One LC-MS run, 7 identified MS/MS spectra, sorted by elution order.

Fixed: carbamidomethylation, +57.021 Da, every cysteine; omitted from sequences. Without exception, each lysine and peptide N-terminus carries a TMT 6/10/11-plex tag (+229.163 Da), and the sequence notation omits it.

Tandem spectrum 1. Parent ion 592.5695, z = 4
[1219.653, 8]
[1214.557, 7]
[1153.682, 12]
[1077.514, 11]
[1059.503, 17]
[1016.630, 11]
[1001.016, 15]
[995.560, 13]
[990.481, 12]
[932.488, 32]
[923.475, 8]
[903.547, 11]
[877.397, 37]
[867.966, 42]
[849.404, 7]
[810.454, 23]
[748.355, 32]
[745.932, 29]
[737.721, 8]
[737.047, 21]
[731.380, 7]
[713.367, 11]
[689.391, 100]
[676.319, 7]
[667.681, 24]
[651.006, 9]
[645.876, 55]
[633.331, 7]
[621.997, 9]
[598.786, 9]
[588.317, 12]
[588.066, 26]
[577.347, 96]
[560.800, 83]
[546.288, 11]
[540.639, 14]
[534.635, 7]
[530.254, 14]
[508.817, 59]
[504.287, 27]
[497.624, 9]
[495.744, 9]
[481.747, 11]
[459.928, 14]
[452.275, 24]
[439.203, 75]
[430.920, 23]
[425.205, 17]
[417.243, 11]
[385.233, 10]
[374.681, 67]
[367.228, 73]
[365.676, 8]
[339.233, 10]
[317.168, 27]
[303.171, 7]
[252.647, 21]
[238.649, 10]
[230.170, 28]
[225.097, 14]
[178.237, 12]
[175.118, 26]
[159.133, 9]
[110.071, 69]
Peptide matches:
- HHEDEISHHIKEIER	0.99
Annotated peaks:
[1219.653, 8] [none]
[1214.557, 7] [none]
[1153.682, 12] [y7]
[1077.514, 11] [b7]
[1059.503, 17] [b7-18]
[1016.630, 11] [y6]
[1001.016, 15] [y14^2]
[995.560, 13] [none]
[990.481, 12] [b6]
[932.488, 32] [y13^2]
[923.475, 8] [none]
[903.547, 11] [y5]
[877.397, 37] [b5]
[867.966, 42] [y12^2]
[849.404, 7] [a5]
[810.454, 23] [y11^2]
[748.355, 32] [b4]
[745.932, 29] [y10^2]
[737.721, 8] [none]
[737.047, 21] [none]
[731.380, 7] [none]
[713.367, 11] [none]
[689.391, 100] [y9^2]
[676.319, 7] [b9^2]
[667.681, 24] [y14^3]
[651.006, 9] [b12^3]
[645.876, 55] [y8^2]
[633.331, 7] [b3]
[621.997, 9] [y13^3]
[598.786, 9] [b8-18^2]
[588.317, 12] [prec-17^4]
[588.066, 26] [prec-18^4]
[577.347, 96] [y7^2]
[560.800, 83] [none]
[546.288, 11] [y4]
[540.639, 14] [y11^3]
[534.635, 7] [none]
[530.254, 14] [b7-18^2]
[508.817, 59] [y6^2]
[504.287, 27] [b2]
[497.624, 9] [y10^3]
[495.744, 9] [b6^2]
[481.747, 11] [none]
[459.928, 14] [y9^3]
[452.275, 24] [y5^2]
[439.203, 75] [b5^2]
[430.920, 23] [y8^3]
[425.205, 17] [none]
[417.243, 11] [y3]
[385.233, 10] [y7^3]
[374.681, 67] [b4^2]
[367.228, 73] [b1]
[365.676, 8] [b4-18^2]
[339.233, 10] [a1]
[317.168, 27] [b3^2]
[303.171, 7] [none]
[252.647, 21] [b2^2]
[238.649, 10] [none]
[230.170, 28] [tag ion]
[225.097, 14] [int. SH]
[178.237, 12] [none]
[175.118, 26] [y1]
[159.133, 9] [none]
[110.071, 69] [Imm-H]

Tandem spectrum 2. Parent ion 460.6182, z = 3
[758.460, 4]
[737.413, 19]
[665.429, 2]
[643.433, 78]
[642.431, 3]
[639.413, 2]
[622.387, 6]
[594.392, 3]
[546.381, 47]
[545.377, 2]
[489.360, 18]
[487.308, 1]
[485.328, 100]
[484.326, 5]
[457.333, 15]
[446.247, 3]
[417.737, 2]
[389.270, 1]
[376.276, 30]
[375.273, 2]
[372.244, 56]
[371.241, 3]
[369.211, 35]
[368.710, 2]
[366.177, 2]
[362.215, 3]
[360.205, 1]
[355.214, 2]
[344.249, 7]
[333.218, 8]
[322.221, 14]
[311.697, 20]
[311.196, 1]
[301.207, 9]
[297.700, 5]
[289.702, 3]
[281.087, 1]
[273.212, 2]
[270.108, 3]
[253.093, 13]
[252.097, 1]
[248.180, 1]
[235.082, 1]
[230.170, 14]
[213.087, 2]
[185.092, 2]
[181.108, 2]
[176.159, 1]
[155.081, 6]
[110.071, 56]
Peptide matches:
- AAIHDPGLK	0.99
Annotated peaks:
[758.460, 4] [y5]
[737.413, 19] [b5]
[665.429, 2] [none]
[643.433, 78] [y4]
[642.431, 3] [none]
[639.413, 2] [none]
[622.387, 6] [b4]
[594.392, 3] [a4]
[546.381, 47] [y3]
[545.377, 2] [none]
[489.360, 18] [y2]
[487.308, 1] [none]
[485.328, 100] [b3]
[484.326, 5] [none]
[457.333, 15] [a3]
[446.247, 3] [b7^2]
[417.737, 2] [b6^2]
[389.270, 1] [none]
[376.276, 30] [y1]
[375.273, 2] [none]
[372.244, 56] [b2]
[371.241, 3] [none]
[369.211, 35] [b5^2]
[368.710, 2] [none]
[366.177, 2] [int. IHD]
[362.215, 3] [none]
[360.205, 1] [b5-18^2]
[355.214, 2] [none]
[344.249, 7] [a2]
[333.218, 8] [none]
[322.221, 14] [y4^2]
[311.697, 20] [b4^2]
[311.196, 1] [none]
[301.207, 9] [b1]
[297.700, 5] [none]
[289.702, 3] [none]
[281.087, 1] [none]
[273.212, 2] [a1]
[270.108, 3] [int. DPG]
[253.093, 13] [int. HD]
[252.097, 1] [none]
[248.180, 1] [none]
[235.082, 1] [none]
[230.170, 14] [tag ion]
[213.087, 2] [int. DP]
[185.092, 2] [int. DP-28]
[181.108, 2] [none]
[176.159, 1] [none]
[155.081, 6] [int. PG]
[110.071, 56] [Imm-H]

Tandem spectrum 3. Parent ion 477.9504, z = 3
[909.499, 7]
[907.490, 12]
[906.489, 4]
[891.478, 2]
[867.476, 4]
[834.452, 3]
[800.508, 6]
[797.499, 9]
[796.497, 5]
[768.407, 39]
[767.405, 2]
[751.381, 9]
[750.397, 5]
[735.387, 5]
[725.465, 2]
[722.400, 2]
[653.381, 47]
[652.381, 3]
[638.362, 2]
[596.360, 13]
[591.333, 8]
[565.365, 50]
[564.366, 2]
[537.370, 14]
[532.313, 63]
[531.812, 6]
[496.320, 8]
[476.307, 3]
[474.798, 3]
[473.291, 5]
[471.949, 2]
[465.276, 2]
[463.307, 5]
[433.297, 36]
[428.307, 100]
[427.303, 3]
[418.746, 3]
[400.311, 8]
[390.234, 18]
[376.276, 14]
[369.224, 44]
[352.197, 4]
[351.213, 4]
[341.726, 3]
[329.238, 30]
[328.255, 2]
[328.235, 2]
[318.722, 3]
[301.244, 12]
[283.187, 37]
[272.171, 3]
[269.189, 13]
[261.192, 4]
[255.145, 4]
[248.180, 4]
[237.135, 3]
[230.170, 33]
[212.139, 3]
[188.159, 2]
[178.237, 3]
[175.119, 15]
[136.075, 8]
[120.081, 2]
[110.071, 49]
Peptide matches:
- VFDKDPPR	0.99
Annotated peaks:
[909.499, 7] [none]
[907.490, 12] [none]
[906.489, 4] [none]
[891.478, 2] [none]
[867.476, 4] [none]
[834.452, 3] [none]
[800.508, 6] [none]
[797.499, 9] [none]
[796.497, 5] [none]
[768.407, 39] [none]
[767.405, 2] [none]
[751.381, 9] [none]
[750.397, 5] [none]
[735.387, 5] [int. FDKD]
[725.465, 2] [none]
[722.400, 2] [none]
[653.381, 47] [none]
[652.381, 3] [none]
[638.362, 2] [none]
[596.360, 13] [none]
[591.333, 8] [b3]
[565.365, 50] [none]
[564.366, 2] [none]
[537.370, 14] [none]
[532.313, 63] [b5^2]
[531.812, 6] [none]
[496.320, 8] [none]
[476.307, 3] [b2]
[474.798, 3] [b4^2]
[473.291, 5] [none]
[471.949, 2] [prec-18^3]
[465.276, 2] [none]
[463.307, 5] [none]
[433.297, 36] [none]
[428.307, 100] [none]
[427.303, 3] [none]
[418.746, 3] [none]
[400.311, 8] [none]
[390.234, 18] [none]
[376.276, 14] [none]
[369.224, 44] [y3]
[352.197, 4] [y3-17]
[351.213, 4] [y3-18]
[341.726, 3] [none]
[329.238, 30] [b1]
[328.255, 2] [none]
[328.235, 2] [none]
[318.722, 3] [none]
[301.244, 12] [a1]
[283.187, 37] [none]
[272.171, 3] [y2]
[269.189, 13] [none]
[261.192, 4] [none]
[255.145, 4] [y2-17]
[248.180, 4] [none]
[237.135, 3] [none]
[230.170, 33] [tag ion]
[212.139, 3] [none]
[188.159, 2] [none]
[178.237, 3] [none]
[175.119, 15] [y1]
[136.075, 8] [none]
[120.081, 2] [Imm-F]
[110.071, 49] [none]

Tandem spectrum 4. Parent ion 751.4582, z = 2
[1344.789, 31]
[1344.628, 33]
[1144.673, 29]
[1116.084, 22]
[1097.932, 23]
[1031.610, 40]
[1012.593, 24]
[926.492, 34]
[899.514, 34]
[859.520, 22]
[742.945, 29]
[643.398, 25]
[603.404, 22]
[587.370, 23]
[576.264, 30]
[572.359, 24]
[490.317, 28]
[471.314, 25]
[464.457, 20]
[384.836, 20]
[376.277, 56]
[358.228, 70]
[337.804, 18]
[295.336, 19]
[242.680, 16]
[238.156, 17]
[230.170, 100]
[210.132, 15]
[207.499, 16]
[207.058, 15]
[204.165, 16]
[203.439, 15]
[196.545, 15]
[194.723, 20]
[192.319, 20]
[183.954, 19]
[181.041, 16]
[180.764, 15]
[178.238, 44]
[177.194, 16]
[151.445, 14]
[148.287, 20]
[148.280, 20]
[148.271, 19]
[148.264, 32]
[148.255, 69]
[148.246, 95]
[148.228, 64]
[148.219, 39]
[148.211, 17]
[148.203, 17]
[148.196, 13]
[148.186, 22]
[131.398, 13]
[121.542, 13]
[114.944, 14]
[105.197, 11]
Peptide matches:
- QITAQQINK	0.99
Annotated peaks:
[1344.789, 31] [none]
[1344.628, 33] [none]
[1144.673, 29] [y8]
[1116.084, 22] [none]
[1097.932, 23] [none]
[1031.610, 40] [y7]
[1012.593, 24] [b7]
[926.492, 34] [none]
[899.514, 34] [b6]
[859.520, 22] [y5]
[742.945, 29] [prec-17^2]
[643.398, 25] [b4]
[603.404, 22] [y3]
[587.370, 23] [none]
[576.264, 30] [none]
[572.359, 24] [b3]
[490.317, 28] [y2]
[471.314, 25] [b2]
[464.457, 20] [none]
[384.836, 20] [none]
[376.277, 56] [y1]
[358.228, 70] [b1]
[337.804, 18] [none]
[295.336, 19] [none]
[242.680, 16] [none]
[238.156, 17] [none]
[230.170, 100] [tag ion]
[210.132, 15] [none]
[207.499, 16] [none]
[207.058, 15] [none]
[204.165, 16] [none]
[203.439, 15] [none]
[196.545, 15] [none]
[194.723, 20] [none]
[192.319, 20] [none]
[183.954, 19] [none]
[181.041, 16] [none]
[180.764, 15] [none]
[178.238, 44] [none]
[177.194, 16] [none]
[151.445, 14] [none]
[148.287, 20] [none]
[148.280, 20] [none]
[148.271, 19] [none]
[148.264, 32] [none]
[148.255, 69] [none]
[148.246, 95] [none]
[148.228, 64] [none]
[148.219, 39] [none]
[148.211, 17] [none]
[148.203, 17] [none]
[148.196, 13] [none]
[148.186, 22] [none]
[131.398, 13] [none]
[121.542, 13] [none]
[114.944, 14] [none]
[105.197, 11] [none]

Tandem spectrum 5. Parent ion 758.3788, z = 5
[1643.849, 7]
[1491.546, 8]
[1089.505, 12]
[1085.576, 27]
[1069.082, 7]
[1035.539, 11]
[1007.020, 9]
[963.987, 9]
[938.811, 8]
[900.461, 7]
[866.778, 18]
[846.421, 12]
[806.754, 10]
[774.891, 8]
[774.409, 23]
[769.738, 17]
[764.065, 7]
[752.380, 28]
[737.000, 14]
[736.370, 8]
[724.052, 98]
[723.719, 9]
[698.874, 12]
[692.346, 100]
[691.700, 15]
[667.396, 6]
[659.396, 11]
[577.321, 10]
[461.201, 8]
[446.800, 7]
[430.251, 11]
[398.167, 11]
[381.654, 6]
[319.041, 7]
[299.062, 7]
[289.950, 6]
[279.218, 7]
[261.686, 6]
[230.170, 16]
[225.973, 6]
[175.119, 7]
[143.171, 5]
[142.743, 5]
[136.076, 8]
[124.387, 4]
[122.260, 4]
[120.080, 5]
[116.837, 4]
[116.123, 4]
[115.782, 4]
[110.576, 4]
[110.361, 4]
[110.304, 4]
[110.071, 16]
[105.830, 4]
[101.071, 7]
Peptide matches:
- AEFDPGQDTYQHPPKDSSGQRVDVSPTSQR	0.90
Annotated peaks:
[1643.849, 7] [none]
[1491.546, 8] [none]
[1089.505, 12] [b8]
[1085.576, 27] [y18^2]
[1069.082, 7] [none]
[1035.539, 11] [none]
[1007.020, 9] [none]
[963.987, 9] [none]
[938.811, 8] [y23^3]
[900.461, 7] [y22^3]
[866.778, 18] [y21^3]
[846.421, 12] [b6]
[806.754, 10] [none]
[774.891, 8] [none]
[774.409, 23] [y7]
[769.738, 17] [y19^3]
[764.065, 7] [none]
[752.380, 28] [y14^2]
[737.000, 14] [none]
[736.370, 8] [none]
[724.052, 98] [y18^3]
[723.719, 9] [none]
[698.874, 12] [none]
[692.346, 100] [b4]
[691.700, 15] [y17^3]
[667.396, 6] [int. PPKD]
[659.396, 11] [none]
[577.321, 10] [b3]
[461.201, 8] [none]
[446.800, 7] [none]
[430.251, 11] [b2]
[398.167, 11] [int. DPGQ]
[381.654, 6] [none]
[319.041, 7] [none]
[299.062, 7] [none]
[289.950, 6] [none]
[279.218, 7] [none]
[261.686, 6] [none]
[230.170, 16] [tag ion]
[225.973, 6] [none]
[175.119, 7] [y1]
[143.171, 5] [none]
[142.743, 5] [none]
[136.076, 8] [Imm-Y]
[124.387, 4] [none]
[122.260, 4] [none]
[120.080, 5] [Imm-F]
[116.837, 4] [none]
[116.123, 4] [none]
[115.782, 4] [none]
[110.576, 4] [none]
[110.361, 4] [none]
[110.304, 4] [none]
[110.071, 16] [Imm-H]
[105.830, 4] [none]
[101.071, 7] [Imm-Q]

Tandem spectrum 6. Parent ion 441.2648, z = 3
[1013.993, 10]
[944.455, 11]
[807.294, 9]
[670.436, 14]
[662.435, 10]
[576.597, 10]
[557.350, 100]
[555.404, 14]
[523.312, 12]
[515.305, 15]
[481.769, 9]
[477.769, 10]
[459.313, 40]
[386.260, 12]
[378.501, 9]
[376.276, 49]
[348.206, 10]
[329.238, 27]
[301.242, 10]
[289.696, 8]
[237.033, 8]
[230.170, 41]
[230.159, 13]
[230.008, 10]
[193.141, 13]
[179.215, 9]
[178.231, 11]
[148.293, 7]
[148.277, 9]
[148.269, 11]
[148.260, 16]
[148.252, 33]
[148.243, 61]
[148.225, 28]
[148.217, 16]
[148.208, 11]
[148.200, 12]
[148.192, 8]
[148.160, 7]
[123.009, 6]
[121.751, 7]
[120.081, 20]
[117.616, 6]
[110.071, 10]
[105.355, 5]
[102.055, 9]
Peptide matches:
- VLDLEM[+15.9949]K	0.98
Annotated peaks:
[1013.993, 10] [none]
[944.455, 11] [none]
[807.294, 9] [none]
[670.436, 14] [b4]
[662.435, 10] [none]
[576.597, 10] [none]
[557.350, 100] [b3]
[555.404, 14] [none]
[523.312, 12] [y2]
[515.305, 15] [none]
[481.769, 9] [none]
[477.769, 10] [none]
[459.313, 40] [y2-64]
[386.260, 12] [none]
[378.501, 9] [none]
[376.276, 49] [y1]
[348.206, 10] [none]
[329.238, 27] [b1]
[301.242, 10] [a1]
[289.696, 8] [none]
[237.033, 8] [none]
[230.170, 41] [tag ion]
[230.159, 13] [none]
[230.008, 10] [none]
[193.141, 13] [none]
[179.215, 9] [none]
[178.231, 11] [none]
[148.293, 7] [none]
[148.277, 9] [none]
[148.269, 11] [none]
[148.260, 16] [none]
[148.252, 33] [none]
[148.243, 61] [none]
[148.225, 28] [none]
[148.217, 16] [none]
[148.208, 11] [none]
[148.200, 12] [none]
[148.192, 8] [none]
[148.160, 7] [none]
[123.009, 6] [none]
[121.751, 7] [none]
[120.081, 20] [none]
[117.616, 6] [none]
[110.071, 10] [none]
[105.355, 5] [none]
[102.055, 9] [Imm-E]

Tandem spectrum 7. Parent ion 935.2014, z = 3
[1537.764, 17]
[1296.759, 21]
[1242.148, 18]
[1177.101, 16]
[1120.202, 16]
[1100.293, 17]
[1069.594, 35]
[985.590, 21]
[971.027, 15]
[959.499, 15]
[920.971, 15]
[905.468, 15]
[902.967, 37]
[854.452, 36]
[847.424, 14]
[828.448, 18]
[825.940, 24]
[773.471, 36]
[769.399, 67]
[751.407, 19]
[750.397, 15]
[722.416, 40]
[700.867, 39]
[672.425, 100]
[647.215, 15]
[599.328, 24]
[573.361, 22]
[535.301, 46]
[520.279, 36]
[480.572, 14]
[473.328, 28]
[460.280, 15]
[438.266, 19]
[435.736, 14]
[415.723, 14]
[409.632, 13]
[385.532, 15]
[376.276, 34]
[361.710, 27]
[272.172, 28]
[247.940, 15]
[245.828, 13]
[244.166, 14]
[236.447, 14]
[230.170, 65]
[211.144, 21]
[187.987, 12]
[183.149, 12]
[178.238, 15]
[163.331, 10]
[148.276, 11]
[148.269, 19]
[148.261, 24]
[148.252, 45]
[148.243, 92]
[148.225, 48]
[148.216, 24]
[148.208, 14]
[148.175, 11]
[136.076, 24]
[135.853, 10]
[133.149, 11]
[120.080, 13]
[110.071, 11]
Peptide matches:
- NLRVNAGDQPGADLGPLITPQAK	0.90
Annotated peaks:
[1537.764, 17] [none]
[1296.759, 21] [none]
[1242.148, 18] [none]
[1177.101, 16] [none]
[1120.202, 16] [none]
[1100.293, 17] [none]
[1069.594, 35] [b8]
[985.590, 21] [none]
[971.027, 15] [none]
[959.499, 15] [none]
[920.971, 15] [none]
[905.468, 15] [none]
[902.967, 37] [none]
[854.452, 36] [b15^2]
[847.424, 14] [none]
[828.448, 18] [none]
[825.940, 24] [b14^2]
[773.471, 36] [y5]
[769.399, 67] [b13^2]
[751.407, 19] [none]
[750.397, 15] [none]
[722.416, 40] [none]
[700.867, 39] [none]
[672.425, 100] [y4]
[647.215, 15] [none]
[599.328, 24] [b9^2]
[573.361, 22] [none]
[535.301, 46] [b8^2]
[520.279, 36] [none]
[480.572, 14] [none]
[473.328, 28] [none]
[460.280, 15] [none]
[438.266, 19] [none]
[435.736, 14] [none]
[415.723, 14] [none]
[409.632, 13] [none]
[385.532, 15] [none]
[376.276, 34] [y1]
[361.710, 27] [none]
[272.172, 28] [none]
[247.940, 15] [none]
[245.828, 13] [none]
[244.166, 14] [none]
[236.447, 14] [none]
[230.170, 65] [tag ion]
[211.144, 21] [none]
[187.987, 12] [none]
[183.149, 12] [none]
[178.238, 15] [none]
[163.331, 10] [none]
[148.276, 11] [none]
[148.269, 19] [none]
[148.261, 24] [none]
[148.252, 45] [none]
[148.243, 92] [none]
[148.225, 48] [none]
[148.216, 24] [none]
[148.208, 14] [none]
[148.175, 11] [none]
[136.076, 24] [none]
[135.853, 10] [none]
[133.149, 11] [none]
[120.080, 13] [none]
[110.071, 11] [none]

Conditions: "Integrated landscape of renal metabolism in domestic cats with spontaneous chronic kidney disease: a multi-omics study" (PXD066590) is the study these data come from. The sample was obtained from Felis catus. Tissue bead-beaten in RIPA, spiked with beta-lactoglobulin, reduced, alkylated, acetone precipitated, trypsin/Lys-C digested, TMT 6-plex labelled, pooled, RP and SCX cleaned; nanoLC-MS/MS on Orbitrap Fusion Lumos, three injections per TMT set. Recorded for this sample: material: kidney medulla. Proteolysis: trypsin. Acquired on Orbitrap Fusion Lumos.